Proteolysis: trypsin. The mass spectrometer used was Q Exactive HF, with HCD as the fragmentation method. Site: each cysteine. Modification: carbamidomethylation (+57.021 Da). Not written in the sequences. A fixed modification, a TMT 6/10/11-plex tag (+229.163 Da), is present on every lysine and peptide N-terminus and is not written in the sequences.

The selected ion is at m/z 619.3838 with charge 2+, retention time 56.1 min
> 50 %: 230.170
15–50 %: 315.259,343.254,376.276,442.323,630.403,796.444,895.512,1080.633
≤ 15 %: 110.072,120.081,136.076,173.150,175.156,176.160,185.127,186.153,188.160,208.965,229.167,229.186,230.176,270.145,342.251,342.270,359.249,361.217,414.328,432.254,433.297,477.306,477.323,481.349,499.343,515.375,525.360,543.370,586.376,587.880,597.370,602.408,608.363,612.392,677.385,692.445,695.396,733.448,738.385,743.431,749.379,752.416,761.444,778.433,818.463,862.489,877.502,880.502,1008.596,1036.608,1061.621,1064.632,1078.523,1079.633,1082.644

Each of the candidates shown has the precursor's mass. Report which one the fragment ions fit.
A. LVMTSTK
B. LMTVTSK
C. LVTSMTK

C; LVTSMTK. In terms of matched b and y ions, the counts are 8 for A, 4 for B and 12 for C.

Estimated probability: 99%
Identified fragments: tag ion at 230.170; b1 at 343.254; a1 at 315.259; b2 at 442.323; y5 at 796.444; y1 at 376.276; y6 at 895.512; b4 at 630.403; y2 at 477.323; y4 at 695.396; y3 at 608.363; b3 at 543.370; a2 at 414.328; b5 at 761.444; b4-H2O at 612.392; b5-H2O at 743.431; a4 at 602.408; a5 at 733.448; b6 at 862.489; y5-H2O at 778.433; b3-H2O at 525.360; a3 at 515.375; y4-H2O at 677.385; y1-NH3 at 359.249; y6-H2O at 877.502